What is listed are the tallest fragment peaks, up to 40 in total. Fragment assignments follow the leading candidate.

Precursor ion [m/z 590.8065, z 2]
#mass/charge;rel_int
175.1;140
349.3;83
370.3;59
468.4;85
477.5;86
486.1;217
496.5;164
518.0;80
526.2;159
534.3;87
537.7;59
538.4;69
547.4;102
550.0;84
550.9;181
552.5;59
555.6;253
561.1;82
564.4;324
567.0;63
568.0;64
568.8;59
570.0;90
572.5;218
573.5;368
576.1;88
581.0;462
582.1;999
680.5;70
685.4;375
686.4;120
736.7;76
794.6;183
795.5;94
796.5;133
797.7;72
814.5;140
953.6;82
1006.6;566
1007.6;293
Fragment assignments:
ion	m/z
y1	175.1
y6	685.4
y7	814.5
y8++	486.1
y9++	534.3
b4	496.5
b6	680.5
b7	794.6
b9	1006.6
y3-NH3	370.3
y7-H2O	796.5
y8-NH3	953.6
b3-H2O	349.3
a4	468.4
prec-H2O++	582.1
y6 iso1	686.4
b7 iso1	795.5
y7-H2O iso1	797.7
b9 iso1	1007.6
ID: LPREPSNPDR
Posterior probability: 99%
Other candidates: none close
Formula: C49H81N17O17
Calculated monoisotopic mass: 1179.5996 Da
Precursor error: -1.0 ppm
Matched intensity: 57%
Bond coverage: 7 of 9
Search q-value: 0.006
Protein match: Eukaryotic translation initiation factor 4B (Eif4b, Q8BGD9)
Neutral mass: 1179.598 Da
Order taken from the database: P5-S6, P8-D9

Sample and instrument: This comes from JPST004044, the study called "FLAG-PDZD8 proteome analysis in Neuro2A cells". The sample was taken from Mus musculus. The sample: strain: Neuro2A; material: cells; extract: FLAG immunoprecipitate. The proteins were cleaved with trypsin. The mass spectrometer was LTQ Orbitrap. Fragment tolerance: 0.5 m/z.